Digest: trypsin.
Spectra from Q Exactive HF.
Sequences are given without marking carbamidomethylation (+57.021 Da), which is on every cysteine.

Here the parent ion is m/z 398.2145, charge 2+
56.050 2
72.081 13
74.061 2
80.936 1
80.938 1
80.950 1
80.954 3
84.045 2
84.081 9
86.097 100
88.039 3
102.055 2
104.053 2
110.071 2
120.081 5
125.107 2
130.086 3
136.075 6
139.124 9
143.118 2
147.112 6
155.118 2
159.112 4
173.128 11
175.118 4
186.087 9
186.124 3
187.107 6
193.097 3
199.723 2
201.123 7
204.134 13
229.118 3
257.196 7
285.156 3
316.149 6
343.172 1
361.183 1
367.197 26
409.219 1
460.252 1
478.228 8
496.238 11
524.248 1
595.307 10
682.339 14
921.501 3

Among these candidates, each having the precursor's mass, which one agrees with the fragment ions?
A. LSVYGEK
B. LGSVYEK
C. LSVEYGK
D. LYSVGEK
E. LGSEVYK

(C)
Matched b and y ions by option: 5 for A, 2 for B, 7 for C, 2 for D and 2 for E.

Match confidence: 99%
Ions assigned: 72.081 [Imm-V] | 84.045 [Imm-E-H2O] | 84.081 [Imm-K-NH3] | 86.097 [Imm-L/I] | 102.055 [Imm-E] | 130.086 [y1-NH3] | 136.075 [Imm-Y] | 147.112 [y1] | 173.128 [a2] | 186.124 [y2-H2O] | 187.107 [y2-NH3] | 201.123 [b2] | 204.134 [y2] | 229.118 [int(VE)] | 316.149 [int(SVE)] | 367.197 [y3] | 478.228 [y4-H2O] | 496.238 [y4] | 595.307 [y5] | 682.339 [y6]